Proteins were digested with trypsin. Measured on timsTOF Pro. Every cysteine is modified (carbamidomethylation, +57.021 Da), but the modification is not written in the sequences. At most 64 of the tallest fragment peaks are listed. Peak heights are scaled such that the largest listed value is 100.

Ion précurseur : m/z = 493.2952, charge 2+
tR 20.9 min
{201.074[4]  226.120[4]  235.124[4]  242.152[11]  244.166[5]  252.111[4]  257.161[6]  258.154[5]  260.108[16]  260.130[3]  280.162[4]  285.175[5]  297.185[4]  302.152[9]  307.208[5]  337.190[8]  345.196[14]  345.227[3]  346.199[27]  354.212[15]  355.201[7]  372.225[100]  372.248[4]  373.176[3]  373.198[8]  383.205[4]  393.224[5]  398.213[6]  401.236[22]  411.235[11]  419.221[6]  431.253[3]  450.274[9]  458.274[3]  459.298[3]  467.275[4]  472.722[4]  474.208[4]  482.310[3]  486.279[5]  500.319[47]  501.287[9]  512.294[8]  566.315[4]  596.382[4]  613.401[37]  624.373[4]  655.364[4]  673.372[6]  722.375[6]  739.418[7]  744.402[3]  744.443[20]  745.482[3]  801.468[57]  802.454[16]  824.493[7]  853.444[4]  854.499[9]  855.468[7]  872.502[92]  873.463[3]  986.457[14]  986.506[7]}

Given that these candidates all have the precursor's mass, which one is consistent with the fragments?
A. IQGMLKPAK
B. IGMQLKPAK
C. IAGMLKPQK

C

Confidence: high, 99%
Peak annotations:
| m/z | ion |
|---|---|
| 226.120 | internal PQ |
| 242.152 | b3 |
| 257.161 | y2-H2O |
| 260.108 | internal AGM |
| 302.152 | internal GML |
| 307.208 | y5 2+ |
| 345.196 | a4 |
| 354.212 | y3-H2O |
| 355.201 | y3-NH3 |
| 372.225 | y3 |
| 373.198 | b4 |
| 401.236 | y7 2+ |
| 411.235 | b8-H2O 2+ |
| 482.310 | y4-H2O |
| 486.279 | b5 |
| 500.319 | y4 |
| 596.382 | y5-NH3 |
| 613.401 | y5 |
| 744.443 | y6 |
| 801.468 | y7 |
| 855.468 | y8-NH3 |
| 872.502 | y8 |